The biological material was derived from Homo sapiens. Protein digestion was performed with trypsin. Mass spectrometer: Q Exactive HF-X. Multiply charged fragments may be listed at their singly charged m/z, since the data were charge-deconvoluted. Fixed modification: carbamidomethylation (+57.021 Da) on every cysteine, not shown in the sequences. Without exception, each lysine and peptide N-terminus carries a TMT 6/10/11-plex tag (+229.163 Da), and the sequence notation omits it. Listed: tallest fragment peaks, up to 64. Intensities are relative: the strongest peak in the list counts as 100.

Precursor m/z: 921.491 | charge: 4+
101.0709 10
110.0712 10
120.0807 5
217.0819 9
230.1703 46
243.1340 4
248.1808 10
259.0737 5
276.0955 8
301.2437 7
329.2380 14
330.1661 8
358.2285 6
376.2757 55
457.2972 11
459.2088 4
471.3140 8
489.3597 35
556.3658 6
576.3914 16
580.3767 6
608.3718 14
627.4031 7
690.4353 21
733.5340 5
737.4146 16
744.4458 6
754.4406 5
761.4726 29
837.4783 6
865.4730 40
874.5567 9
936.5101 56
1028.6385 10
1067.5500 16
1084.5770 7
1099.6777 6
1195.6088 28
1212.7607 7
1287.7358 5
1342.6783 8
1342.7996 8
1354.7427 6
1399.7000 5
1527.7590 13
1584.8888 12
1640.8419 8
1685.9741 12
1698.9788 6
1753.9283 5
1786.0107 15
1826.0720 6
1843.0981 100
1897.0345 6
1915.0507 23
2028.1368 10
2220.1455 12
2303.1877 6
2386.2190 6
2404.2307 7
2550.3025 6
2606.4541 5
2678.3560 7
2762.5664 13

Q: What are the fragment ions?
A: 376.28: y1; 489.36: y2; 576.39: y3; 690.44: y4; 761.47: y5; 874.56: y6; 358.23: b1; 471.31: b2; 608.37: b3; 737.41: b4; 865.47: b5; 936.51: b6; 1067.55: b7; 1195.61: b8; 1342.68: b9; 1399.70: b10; 1527.76: b11; 1640.84: b12; 1753.93: b13; 2220.15: b17; 2550.30: b20; 2678.36: b21; 744.45: y5-17; 2303.19: b18-18; 2404.23: b19-18; 580.38: a3; 837.48: a5; 217.08: int(DT); 330.17: int(LDT); 101.07: Imm-Q; 110.07: Imm-H; 120.08: Imm-F; 230.17: cleaved tag

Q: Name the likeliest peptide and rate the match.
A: QLHEQAMQFGQLLTHLDTTQQMIANSLK (prob. 99%)